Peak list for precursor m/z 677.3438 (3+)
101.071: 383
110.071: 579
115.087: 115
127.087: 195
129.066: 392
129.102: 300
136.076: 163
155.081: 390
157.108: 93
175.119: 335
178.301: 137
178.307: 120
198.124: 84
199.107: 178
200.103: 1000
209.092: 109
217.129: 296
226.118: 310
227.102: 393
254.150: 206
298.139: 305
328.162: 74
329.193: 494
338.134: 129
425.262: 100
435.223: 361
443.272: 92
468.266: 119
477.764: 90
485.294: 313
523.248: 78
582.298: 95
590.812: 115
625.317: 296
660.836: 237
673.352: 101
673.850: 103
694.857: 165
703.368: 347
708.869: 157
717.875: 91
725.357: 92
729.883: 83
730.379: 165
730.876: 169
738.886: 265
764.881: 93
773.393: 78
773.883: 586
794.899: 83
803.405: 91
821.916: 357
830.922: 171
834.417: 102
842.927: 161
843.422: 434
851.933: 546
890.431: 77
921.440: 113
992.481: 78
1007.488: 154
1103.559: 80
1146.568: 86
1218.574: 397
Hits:
#1 GAAQPEAPQPETRPDRPGR, 99%
Mods: none; Error: +0.3 ppm; Bonds covered: 11 of 18; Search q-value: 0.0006; Source protein: Calponin-homology (CH) domain-containing protein (O3P69_019218, A0AAW0SWZ8); Position in protein: 1988-2006; Taxon: Scylla paramamosain; Measured neutral mass: 2029.010 Da
Labelled peaks: 200.103 is b3 | 851.933 is y15++ | 329.193 is y3 | 843.422 is y15-NH3++ | 227.102 is PE internal | 129.066 is b2 | 155.081 is PG internal | 101.071 is a2 | 703.368 is y12++ | 175.119 is y1 | 485.294 is y4 | 226.118 is QP internal | 298.139 is PEA internal | 738.886 is y13++ | 127.087 is PG-CO internal | 199.107 is PE-CO internal | 730.876 is y13-NH3++ 13C | 694.857 is y12-NH3++ | 730.379 is y13-NH3++ | 842.927 is y15-H2O++ | 468.266 is y4-NH3 | 590.812 is y10++ | 209.092 is PE-H2O internal | 582.298 is y10-NH3++ | 157.108 is y1-H2O | 803.405 is y14++ | 477.764 is y8++ | 198.124 is QP-CO internal | 794.899 is y14-NH3++ | 729.883 is y13-H2O++ | 523.248 is PEAPQ internal | 328.162 is b4

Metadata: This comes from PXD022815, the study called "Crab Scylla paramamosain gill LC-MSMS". The sample was sourced from Scylla paramamosain. Digestion protease: trypsin. Fragmentation: HCD; instrument: Orbitrap Fusion Lumos.